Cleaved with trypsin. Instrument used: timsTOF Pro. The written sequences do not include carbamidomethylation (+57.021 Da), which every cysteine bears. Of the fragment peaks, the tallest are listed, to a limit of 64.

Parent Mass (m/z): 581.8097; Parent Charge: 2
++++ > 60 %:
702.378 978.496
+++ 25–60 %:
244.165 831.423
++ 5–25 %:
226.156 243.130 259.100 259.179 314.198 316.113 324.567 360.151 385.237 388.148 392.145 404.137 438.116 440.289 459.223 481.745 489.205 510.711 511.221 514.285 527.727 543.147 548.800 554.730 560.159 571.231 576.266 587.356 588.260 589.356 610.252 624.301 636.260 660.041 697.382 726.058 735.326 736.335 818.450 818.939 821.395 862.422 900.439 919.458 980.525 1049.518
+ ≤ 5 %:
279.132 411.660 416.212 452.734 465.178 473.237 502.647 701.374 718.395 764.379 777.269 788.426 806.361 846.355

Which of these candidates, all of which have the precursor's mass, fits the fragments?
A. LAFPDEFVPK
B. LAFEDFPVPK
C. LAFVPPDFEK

Candidate B: LAFEDFPVPK. b and y ion matches: 6 for A, 10 for B and 4 for C.

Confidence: high
Fragment matches:
m/z 226.156: y2-H2O+
m/z 244.165: y2+
m/z 392.145: internal FED
m/z 416.212: y7++
m/z 440.289: y4+
m/z 459.223: internal DFPV
m/z 576.266: b5+
m/z 587.356: y5+
m/z 702.378: y6+
m/z 831.423: y7+
m/z 919.458: b8+
m/z 978.496: y8+
m/z 1049.518: y9+